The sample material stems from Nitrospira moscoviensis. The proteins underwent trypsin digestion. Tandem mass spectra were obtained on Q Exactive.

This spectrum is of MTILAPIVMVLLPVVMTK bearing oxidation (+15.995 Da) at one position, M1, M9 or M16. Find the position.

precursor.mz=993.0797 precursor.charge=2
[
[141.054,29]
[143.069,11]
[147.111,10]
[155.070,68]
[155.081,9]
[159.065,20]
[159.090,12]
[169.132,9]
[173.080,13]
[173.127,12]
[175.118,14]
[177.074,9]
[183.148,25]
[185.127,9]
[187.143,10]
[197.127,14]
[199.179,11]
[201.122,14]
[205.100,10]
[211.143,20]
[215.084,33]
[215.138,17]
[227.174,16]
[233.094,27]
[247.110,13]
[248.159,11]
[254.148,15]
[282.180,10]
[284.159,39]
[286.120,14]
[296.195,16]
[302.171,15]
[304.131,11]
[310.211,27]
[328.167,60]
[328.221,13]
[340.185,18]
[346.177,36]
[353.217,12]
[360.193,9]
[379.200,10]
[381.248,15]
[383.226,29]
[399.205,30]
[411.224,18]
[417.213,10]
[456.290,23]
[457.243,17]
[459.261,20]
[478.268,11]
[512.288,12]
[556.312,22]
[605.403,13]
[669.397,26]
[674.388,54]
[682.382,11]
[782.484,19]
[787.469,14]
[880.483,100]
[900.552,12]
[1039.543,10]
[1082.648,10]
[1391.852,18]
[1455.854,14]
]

A modification at M9 accounts for y(6) at 674.388, y(7) at 787.469 and y(8) at 900.552, whereas one at M16 does not. The signal assigned to b(2) at 233.094, b(3) at 346.177 and b(4) at 459.261 is compatible with M9 and not with M1. Modified at M9: MTILAPIVM(+15.99)VLLPVVMTK.

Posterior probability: 99%
Explained peaks: 147.111 -> y(1), 205.100 -> a(2), 215.084 -> b(2)-H2O, 233.094 -> b(2), 248.159 -> y(2), 282.180 -> int LAP, 296.195 -> int PVV, 310.211 -> int PIV, 328.167 -> b(3)-H2O, 328.221 -> int TIL, 346.177 -> b(3), 360.193 -> int IVM(+15.99), 379.200 -> y(3), 381.248 -> int APIV, 457.243 -> int PIVM(+15.99), 459.261 -> b(4), 478.268 -> y(4), 512.288 -> b(5)-H2O, 556.312 -> int PIVM(+15.99)V, 669.397 -> int PIVM(+15.99)VL, 674.388 -> y(6), 787.469 -> y(7), 900.552 -> y(8), 1391.852 -> y(13)-CH4SO, 1455.854 -> y(13)